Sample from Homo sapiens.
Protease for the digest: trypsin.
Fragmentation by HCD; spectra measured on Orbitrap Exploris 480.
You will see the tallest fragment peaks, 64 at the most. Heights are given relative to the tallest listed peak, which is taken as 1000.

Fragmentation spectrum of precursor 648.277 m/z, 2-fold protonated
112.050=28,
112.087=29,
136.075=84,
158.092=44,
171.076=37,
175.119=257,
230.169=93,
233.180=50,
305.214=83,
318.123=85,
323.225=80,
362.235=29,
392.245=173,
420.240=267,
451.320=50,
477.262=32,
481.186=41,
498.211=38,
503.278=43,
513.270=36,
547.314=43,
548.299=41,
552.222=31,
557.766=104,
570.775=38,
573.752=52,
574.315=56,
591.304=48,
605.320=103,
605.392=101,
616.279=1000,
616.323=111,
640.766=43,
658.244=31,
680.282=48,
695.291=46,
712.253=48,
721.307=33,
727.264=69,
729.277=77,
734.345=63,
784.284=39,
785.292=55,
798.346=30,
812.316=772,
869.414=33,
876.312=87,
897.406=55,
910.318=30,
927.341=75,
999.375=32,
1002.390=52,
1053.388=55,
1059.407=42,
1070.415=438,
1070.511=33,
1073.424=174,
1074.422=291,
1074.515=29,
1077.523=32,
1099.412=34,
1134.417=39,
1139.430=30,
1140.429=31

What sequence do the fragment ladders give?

The precursor's neutral mass is 1294.539 Da, given m/z 648.277 and charge 2+.

Reading from the C-terminal end, the y series starts at water plus a proton (19.018):
y1 175.119: +156.101 = R
y3 498.211: +323.092 = a gap consistent with C(+57.02) + Y
y4 658.244: +160.033 = C(+57.02)
y5 729.277: +71.033 = A
y6 876.312: +147.035 = M(+15.99)
Between the last y ion and the whole peptide (MH+): 419.23 = tentatively D, after taking off the terminal +304.21

b ions in order from the N-terminus, measured from a proton (1.007):
b1 420.240: +419.233 = tentatively D, after taking off the terminal +304.21
b ion 798.346: +378.106 = a gap, not read here
What remains between the final b ion and the whole peptide (MH+, less water)? 479.19 = a gap, not read here

Partial sequence: (419.233 Da)M(ox)AC(cam)(323.092 Da)R.

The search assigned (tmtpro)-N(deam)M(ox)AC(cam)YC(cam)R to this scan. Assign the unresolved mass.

- (tmtpro)-N(deam): calculated 419.234, observed 419.233
- YC(cam): calculated 323.094, observed 323.092
Calculated mass 1294.543 Da; observed 1294.539 Da.

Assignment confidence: 99%
Marked peaks:
- 175.119: y1
- 498.211: y3
- 658.244: y4
- 729.277: y5
- 876.312: y6
- 420.240: b1
- 798.346: b4
- 158.092: y1-NH3
- 318.123: y2-NH3
- 481.186: y3-NH3
- 712.253: y5-NH3
- 812.316: y6-CH4SO
- 503.278: b2-CH4SO
- 574.315: b3-CH4SO
- 734.345: b4-CH4SO
- 897.406: b5-CH4SO
- 392.245: a1
- 616.279: precursor-CH4SO²⁺
- 112.087: Imm-R-NH3
- 136.075: Imm-Y
- 305.214: cleaved tag